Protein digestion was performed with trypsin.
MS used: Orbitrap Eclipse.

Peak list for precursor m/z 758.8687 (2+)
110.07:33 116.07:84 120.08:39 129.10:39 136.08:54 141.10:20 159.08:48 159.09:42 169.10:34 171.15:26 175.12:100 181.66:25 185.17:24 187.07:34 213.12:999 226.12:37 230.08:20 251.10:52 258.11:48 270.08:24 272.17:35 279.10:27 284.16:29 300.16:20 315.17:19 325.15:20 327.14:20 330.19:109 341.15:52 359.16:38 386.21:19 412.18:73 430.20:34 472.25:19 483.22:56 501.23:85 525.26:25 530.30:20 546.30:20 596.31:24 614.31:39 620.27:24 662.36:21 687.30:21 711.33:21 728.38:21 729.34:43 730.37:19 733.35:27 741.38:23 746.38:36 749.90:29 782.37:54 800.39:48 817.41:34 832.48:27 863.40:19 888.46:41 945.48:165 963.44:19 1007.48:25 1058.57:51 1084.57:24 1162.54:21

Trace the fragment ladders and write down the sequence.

Precursor neutral mass is 1515.723 Da (m/z 758.8687, charge state 2+).

Reading the y ions from the C-terminus, with water plus a proton (19.018) as the start:
y1 116.07: +97.05 = P
y2 213.12: +97.05 = P
y3 284.16: +71.04 = A
From the final y ion to the full peptide (MH+): 1232.57 = a gap of unknown composition

We read the b series from the N-terminus, starting from a proton (1.007):
b(n) 187.07: +186.06 = a gap that could be W, or A + D, or E + G
b(n) 258.11: +71.04 = A
b(n) 359.16: +101.05 = T
b(n) 430.20: +71.04 = A
b(n) 501.23: +71.03 = A
b(n) 614.31: +113.08 = L/I
b(n) 729.34: +115.03 = D
b(n) 800.39: +71.05 = A
b(n) 963.44: +163.05 = Y
b(n) 1162.54: +199.10 = a gap that could be A + Q

The complement of y 284.16 lies 71.04 from b 1162.54: A

What the steps support is {186.06}ATAALDAY{199.10}AAPP; they leave the rest open. Leu and Ile weigh the same, so both are written L.

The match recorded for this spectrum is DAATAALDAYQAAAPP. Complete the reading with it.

186.06 Da is DA, whose residues add up to 186.064.
199.10 Da is QA, whose residues add up to 199.096.
Peptide mass: 1515.721 Da (calculated).

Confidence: 99%
Fragment ions: 116.07 (y1); 213.12 (y2); 284.16 (y3); 187.07 (b2); 258.11 (b3); 359.16 (b4); 430.20 (b5); 501.23 (b6); 614.31 (b7); 729.34 (b8); 800.39 (b9); 963.44 (b10); 1162.54 (b12); 341.15 (b4-H2O); 412.18 (b5-H2O); 483.22 (b6-H2O); 596.31 (b7-H2O); 711.33 (b8-H2O); 782.37 (b9-H2O); 159.08 (a2); 141.10 (int(AP-CO)); 169.10 (int(AP)); 300.16 (int(ALD)); 315.17 (int(AATA)); 136.08 (immonium Y)